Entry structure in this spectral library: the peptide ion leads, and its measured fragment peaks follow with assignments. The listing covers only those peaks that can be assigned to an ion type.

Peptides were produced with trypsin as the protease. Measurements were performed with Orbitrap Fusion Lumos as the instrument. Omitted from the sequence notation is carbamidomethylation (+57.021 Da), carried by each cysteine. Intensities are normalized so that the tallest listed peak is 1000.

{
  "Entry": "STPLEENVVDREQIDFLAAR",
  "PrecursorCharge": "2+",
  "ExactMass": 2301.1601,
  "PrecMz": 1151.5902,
  "MZ": [115.086, 120.080, 143.082, 158.092, 175.119, 183.149, 189.087, 211.144, 229.130, 246.155, 268.129, 300.166, 317.193, 340.187, 376.185, 430.278, 469.226, 560.312, 577.345, 583.268, 601.317, 658.826, 675.341, 682.337, 692.376, 766.410, 805.458, 863.417, 870.415, 879.440, 933.519, 952.469, 1057.539, 1062.541, 1084.530, 1142.586, 1143.076, 1201.634, 1218.656, 1316.659, 1369.651, 1415.725, 1497.704, 1628.845, 1645.868, 1725.820, 1774.913, 2097.060],
  "rel": [15, 10, 15, 27, 222, 45, 16, 49, 32, 29, 47, 53, 58, 82, 16, 46, 60, 22, 937, 40, 24, 27, 18, 31, 53, 23, 36, 30, 34, 34, 108, 53, 90, 72, 69, 164, 310, 33, 1000, 63, 71, 60, 21, 94, 380, 339, 249, 70],
  "ann": ["AA-28 internal", "imm F", "AA internal", "y1-17", "y1", "PL-28 internal", "b2", "PL internal", "y2-17", "y2", "b3-18", "y3-17", "y3", "PLE internal", "IDF internal", "y4", "PLEE internal", "y5-17", "y5", "PLEEN internal", "y10-17^2", "y11-17^2", "y6-17", "PLEENV internal", "y6", "y13^2", "y7", "b15^2", "b8", "y15-17^2", "y8", "y16^2", "y18^2", "y9", "b10", "p-18^2", "p-17^2", "y10-17", "y10", "y11-17", "b12", "y12-17", "b13", "y14-17", "y14", "b15", "y15", "y18-17"]
}
Reliability: 0.99

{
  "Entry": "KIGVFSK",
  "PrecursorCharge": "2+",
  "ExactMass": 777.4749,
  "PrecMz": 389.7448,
  "MZ": [101.107, 120.081, 129.102, 130.086, 147.113, 157.096, 171.113, 207.113, 214.192, 216.134, 219.148, 224.176, 225.159, 234.145, 235.108, 242.186, 247.143, 270.178, 282.180, 304.165, 363.202, 381.210, 398.275, 480.280, 517.348, 519.292, 528.318, 537.302, 545.338, 632.377, 650.386],
  "rel": [54, 220, 1000, 226, 337, 34, 43, 29, 32, 114, 14, 39, 65, 396, 57, 36, 13, 170, 30, 76, 60, 352, 26, 59, 25, 37, 10, 543, 14, 31, 362],
  "ann": ["a1", "imm F", "y1-18", "y1-17", "y1", "GV internal", "IG internal", "FS-28 internal", "a2", "y2-18", "VF-28 internal", "b2-18", "b2-17", "y2", "FS internal", "b2", "VF internal", "IGV internal", "b3-17", "GVF internal", "y3-18", "y3", "b4", "y4", "a5", "y5-18", "b5-17", "y5", "b5", "b6", "y6"]
}
Reliability: 0.99

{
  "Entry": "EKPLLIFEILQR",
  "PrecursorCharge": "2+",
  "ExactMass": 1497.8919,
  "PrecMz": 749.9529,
  "MZ": [158.092, 175.119, 183.149, 199.181, 211.144, 227.174, 240.134, 258.144, 277.118, 286.150, 303.178, 324.227, 338.169, 355.194, 390.202, 416.260, 437.311, 450.270, 452.322, 468.281, 503.287, 529.345, 563.355, 581.365, 584.380, 658.388, 676.433, 685.424, 713.419, 788.425, 805.455, 918.539, 1031.622, 1144.704, 1224.735, 1241.759],
  "rel": [21, 152, 214, 32, 308, 20, 285, 55, 15, 22, 25, 303, 14, 11, 22, 45, 80, 21, 10, 20, 22, 105, 21, 21, 14, 138, 14, 28, 45, 14, 649, 617, 575, 206, 14, 1000],
  "ann": ["y1-17", "y1", "PL-28 internal", "LL-28 internal", "PL internal", "LL internal", "b2-18", "b2", "FE internal", "y2-17", "y2", "PLL internal", "b3-17", "b3", "IFE internal", "y3", "PLLI internal", "b4-18", "KPLL internal", "b4", "LIFE internal", "y4", "b5-18", "b5", "PLLIF internal", "y5", "b6-18", "y11^2", "PLLIFE internal", "y6-17", "y6", "y7", "y8", "y9", "y10-17", "y10"]
}
Reliability: 0.99

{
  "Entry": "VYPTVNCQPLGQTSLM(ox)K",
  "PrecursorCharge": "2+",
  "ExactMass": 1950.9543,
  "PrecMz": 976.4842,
  "MZ": [129.102, 130.086, 136.075, 147.112, 230.149, 235.143, 263.138, 280.164, 294.148, 298.175, 343.233, 344.159, 362.168, 374.150, 396.225, 403.136, 407.231, 412.218, 430.265, 443.227, 475.194, 494.263, 497.269, 502.207, 531.310, 572.248, 595.307, 700.306, 716.393, 723.369, 780.393, 829.476, 845.417, 845.926, 893.468, 926.529, 972.520, 990.526, 1054.587, 1101.562, 1214.615, 1278.621, 1328.660, 1392.658, 1625.819],
  "rel": [69, 35, 324, 79, 64, 354, 178, 318, 238, 200, 37, 47, 38, 40, 124, 154, 59, 215, 99, 90, 37, 145, 59, 37, 115, 82, 166, 204, 251, 46, 291, 40, 38, 71, 45, 1000, 37, 907, 37, 81, 132, 50, 284, 166, 160],
  "ann": ["y1-18", "y1-17", "imm Y", "y1", "y2-64", "a2", "b2", "PTV-18 internal", "y2", "PTV internal", "y3-64", "YPT-18 internal", "YPT internal", "VNC internal", "QPLG internal", "NCQ internal", "y3", "PTVN internal", "y4-64", "b4-18", "TVNC internal", "y4", "PLGQT internal", "VNCQ internal", "y5-64", "PTVNC internal", "y5", "PTVNCQ internal", "y7-64", "y6", "y7", "y8-64", "y15^2", "y15^2+i", "y8", "y9-64", "y9-18", "y9", "y10-64", "y10-17", "y11-64", "y11", "y12-64", "y12", "y15-64"]
}
Reliability: 0.99